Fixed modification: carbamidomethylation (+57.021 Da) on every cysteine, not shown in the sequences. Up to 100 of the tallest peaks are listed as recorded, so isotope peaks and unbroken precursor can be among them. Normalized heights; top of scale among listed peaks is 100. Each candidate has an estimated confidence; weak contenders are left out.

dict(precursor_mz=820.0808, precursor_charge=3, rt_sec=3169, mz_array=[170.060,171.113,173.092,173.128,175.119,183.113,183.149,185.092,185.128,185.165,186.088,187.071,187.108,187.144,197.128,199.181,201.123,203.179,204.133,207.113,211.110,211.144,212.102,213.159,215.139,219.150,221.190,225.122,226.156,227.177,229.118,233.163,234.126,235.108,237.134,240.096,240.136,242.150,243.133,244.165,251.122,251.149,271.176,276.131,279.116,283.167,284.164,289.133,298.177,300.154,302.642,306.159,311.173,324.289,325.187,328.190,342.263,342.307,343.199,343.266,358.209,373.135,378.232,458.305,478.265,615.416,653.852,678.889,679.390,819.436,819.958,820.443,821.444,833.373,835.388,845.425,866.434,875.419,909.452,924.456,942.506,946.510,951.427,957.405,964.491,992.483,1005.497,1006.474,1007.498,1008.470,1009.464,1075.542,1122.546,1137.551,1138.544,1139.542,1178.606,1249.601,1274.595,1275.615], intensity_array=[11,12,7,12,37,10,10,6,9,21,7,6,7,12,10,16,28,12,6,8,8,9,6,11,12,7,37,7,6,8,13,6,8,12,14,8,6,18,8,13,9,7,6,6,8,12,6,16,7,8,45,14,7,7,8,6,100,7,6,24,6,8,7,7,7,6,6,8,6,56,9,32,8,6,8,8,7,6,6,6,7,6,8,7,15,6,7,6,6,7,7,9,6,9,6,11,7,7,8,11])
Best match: LVDFIITFMEEIDKELSEMR
Match probability: 90%
Also possible: none
PTMs: none
Calculated mass: 2457.2171 Da
Bonds covered: 7 of 19
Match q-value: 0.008
Protein: Actin-related protein 2/3 complex subunit 4 (EmuJ_000204800, A0A087W0Q6)
Residues: 129-148
Protein's organism: Echinococcus multilocularis
Stretches of unproven order: L1-V2, I5-E10, E11-I12, D13-E18
Assignments: y1 175.119; a2 185.165; b2 213.159; y2-NH3 289.133; y2 306.159; b3 328.190; y7-NH3 875.419; y16++ 992.483; y8 1007.498; y10 1249.601

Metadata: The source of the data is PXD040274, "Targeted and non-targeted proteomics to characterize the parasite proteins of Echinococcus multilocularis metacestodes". Derived from Echinococcus multilocularis. Sample details: material: metacestode vesicle tissue; method: nanoLC C18, Q Exactive, data-dependent label-free. The proteins had been digested by trypsin. MS/MS fragmentation: HCD.